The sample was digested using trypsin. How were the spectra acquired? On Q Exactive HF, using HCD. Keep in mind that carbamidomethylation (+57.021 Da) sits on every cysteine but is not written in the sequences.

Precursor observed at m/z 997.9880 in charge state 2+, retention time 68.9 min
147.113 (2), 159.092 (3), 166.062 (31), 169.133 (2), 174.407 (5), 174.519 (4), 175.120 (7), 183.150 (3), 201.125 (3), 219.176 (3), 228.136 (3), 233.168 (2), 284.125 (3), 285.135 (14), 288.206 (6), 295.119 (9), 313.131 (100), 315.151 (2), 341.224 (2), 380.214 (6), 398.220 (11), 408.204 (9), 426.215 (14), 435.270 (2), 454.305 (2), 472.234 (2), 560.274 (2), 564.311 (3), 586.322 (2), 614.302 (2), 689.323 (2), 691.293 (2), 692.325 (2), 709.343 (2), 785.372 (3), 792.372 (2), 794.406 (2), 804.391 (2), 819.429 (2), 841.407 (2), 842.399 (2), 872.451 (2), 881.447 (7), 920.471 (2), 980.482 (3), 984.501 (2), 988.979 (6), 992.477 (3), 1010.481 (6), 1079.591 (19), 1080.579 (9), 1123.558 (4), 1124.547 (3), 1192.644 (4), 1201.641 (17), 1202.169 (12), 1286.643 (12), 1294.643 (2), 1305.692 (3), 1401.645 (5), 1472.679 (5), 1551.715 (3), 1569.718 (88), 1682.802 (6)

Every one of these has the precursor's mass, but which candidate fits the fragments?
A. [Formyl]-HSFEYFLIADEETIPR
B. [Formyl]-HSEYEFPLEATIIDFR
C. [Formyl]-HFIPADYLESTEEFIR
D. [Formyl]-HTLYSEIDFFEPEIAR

C, i.e. [Formyl]-HFIPADYLESTEEFIR.

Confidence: 0.90
Ions assigned: [(166.062, "b1"), (175.120, "y1"), (284.125, "PAD internal"), (285.135, "a2"), (288.206, "y2"), (295.119, "b2-H2O"), (313.131, "b2"), (398.220, "a3"), (408.204, "b3-H2O"), (426.215, "b3"), (435.270, "y3"), (560.274, "PADYL internal"), (564.311, "y4"), (692.325, "y11-H2O²⁺"), (709.343, "b6"), (785.372, "y13²⁺"), (794.406, "y6"), (881.447, "y7"), (988.979, "parent-H2O²⁺"), (992.477, "y8-H2O"), (1010.481, "y8"), (1123.558, "y9"), (1286.643, "y10"), (1401.645, "y11"), (1472.679, "y12"), (1551.715, "y13-H2O"), (1569.718, "y13"), (1682.802, "y14")]